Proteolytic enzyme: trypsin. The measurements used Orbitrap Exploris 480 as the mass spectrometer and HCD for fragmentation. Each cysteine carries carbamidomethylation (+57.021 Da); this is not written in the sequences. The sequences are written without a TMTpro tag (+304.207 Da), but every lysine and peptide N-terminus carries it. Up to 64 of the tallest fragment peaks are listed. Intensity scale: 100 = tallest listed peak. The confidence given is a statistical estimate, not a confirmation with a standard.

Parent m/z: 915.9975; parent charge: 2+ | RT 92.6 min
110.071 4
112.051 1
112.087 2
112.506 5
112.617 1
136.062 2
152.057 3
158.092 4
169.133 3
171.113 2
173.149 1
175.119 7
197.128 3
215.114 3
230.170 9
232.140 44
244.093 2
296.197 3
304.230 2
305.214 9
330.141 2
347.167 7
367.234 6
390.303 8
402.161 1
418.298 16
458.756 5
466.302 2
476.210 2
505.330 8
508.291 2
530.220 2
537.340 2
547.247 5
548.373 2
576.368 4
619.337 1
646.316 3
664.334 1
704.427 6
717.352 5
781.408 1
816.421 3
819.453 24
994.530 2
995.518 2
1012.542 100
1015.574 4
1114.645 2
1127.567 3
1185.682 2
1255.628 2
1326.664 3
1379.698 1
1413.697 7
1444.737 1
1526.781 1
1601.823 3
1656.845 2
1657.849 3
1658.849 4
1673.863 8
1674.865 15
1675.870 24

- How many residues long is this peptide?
  15 residues in total.

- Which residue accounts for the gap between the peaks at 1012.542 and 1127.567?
  They sit 115.025 apart, and that matches aspartate (D) (residue mass 115.027).

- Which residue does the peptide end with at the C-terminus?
  R = arginine.

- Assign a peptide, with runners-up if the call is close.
  LSAQDPVVAVAEDGR (prob. 99%)

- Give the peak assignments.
  y10 1012.542
y2 232.140
b5 819.453
b1 418.298
whole tag 305.214
a1 390.303
b2 505.330
y3 347.167
y14 1413.697
y1 175.119
internal PVVA 367.234
b4 704.427
y7 717.352
y5 547.247
b3 576.368
b7 1015.574
y1-NH3 158.092
internal PVV 296.197
y6 646.316
y8 816.421
y11 1127.567
internal PV 197.128
internal PV-CO 169.133
y2-NH3 215.114
y13 1326.664
y10-NH3 995.518
y10-H2O 994.530
b8 1114.645
internal PVVAV 466.302
a3 548.373
imm R-NH3 112.087
y12 1255.628
y3-NH3 330.141
b9 1185.682
internal QD 244.093
y4 476.210
internal VA 171.113
internal PVVAVA 537.340
y5-NH3 530.220
internal SAQD 402.161

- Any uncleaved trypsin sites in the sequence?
  Zero missed sites.

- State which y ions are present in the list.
  y1, y2, y3, y4, y5, y6, y7, y8, y10, y11, y12, y13 and y14.

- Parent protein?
  Solute carrier family 38 member 10 (SLC38A10, Q9HBR0), residues 428 to 442.